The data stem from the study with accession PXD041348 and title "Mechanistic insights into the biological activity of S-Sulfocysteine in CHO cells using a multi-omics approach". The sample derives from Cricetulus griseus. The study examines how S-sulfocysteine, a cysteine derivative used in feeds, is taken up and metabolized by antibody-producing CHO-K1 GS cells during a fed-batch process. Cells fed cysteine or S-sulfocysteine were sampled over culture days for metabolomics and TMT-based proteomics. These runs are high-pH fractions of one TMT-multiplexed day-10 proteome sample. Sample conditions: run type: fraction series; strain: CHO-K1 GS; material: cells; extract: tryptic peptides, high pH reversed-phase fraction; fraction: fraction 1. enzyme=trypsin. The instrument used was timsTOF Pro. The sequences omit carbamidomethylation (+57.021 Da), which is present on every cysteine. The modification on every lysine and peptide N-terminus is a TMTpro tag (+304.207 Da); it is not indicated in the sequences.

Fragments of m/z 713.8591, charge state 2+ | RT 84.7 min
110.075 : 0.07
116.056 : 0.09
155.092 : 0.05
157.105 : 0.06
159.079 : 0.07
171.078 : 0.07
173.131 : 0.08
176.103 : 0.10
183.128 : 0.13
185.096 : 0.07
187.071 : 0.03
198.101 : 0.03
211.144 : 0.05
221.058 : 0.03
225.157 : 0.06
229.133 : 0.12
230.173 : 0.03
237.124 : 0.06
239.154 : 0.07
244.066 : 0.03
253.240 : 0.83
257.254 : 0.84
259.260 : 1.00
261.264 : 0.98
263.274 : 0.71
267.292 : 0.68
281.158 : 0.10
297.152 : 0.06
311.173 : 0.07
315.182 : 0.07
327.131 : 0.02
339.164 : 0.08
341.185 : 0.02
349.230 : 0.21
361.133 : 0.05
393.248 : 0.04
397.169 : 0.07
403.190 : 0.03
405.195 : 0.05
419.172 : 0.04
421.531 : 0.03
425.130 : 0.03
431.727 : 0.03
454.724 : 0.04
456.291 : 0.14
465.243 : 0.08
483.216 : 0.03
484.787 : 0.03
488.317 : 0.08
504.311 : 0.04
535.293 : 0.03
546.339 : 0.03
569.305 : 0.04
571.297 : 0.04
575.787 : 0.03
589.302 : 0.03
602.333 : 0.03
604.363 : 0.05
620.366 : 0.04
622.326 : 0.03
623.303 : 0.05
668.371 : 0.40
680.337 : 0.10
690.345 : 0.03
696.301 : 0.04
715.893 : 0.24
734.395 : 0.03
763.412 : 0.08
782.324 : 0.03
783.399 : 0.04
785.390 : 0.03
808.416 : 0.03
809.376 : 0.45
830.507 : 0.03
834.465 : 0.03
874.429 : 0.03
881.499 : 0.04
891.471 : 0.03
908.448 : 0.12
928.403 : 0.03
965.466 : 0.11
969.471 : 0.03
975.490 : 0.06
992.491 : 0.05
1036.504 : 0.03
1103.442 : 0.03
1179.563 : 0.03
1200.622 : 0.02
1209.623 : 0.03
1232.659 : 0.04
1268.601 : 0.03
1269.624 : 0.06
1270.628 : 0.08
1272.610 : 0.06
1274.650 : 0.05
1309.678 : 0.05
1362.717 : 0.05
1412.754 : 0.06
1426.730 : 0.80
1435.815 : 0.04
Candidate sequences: {"CTGGEVGATSAL": "favoured"}
Neutral mass: 1425.704 Da
Annotation:
  465.24 b1
  680.34 b4
  809.38 b5
  908.45 b6
  965.47 b7
  1036.50 b8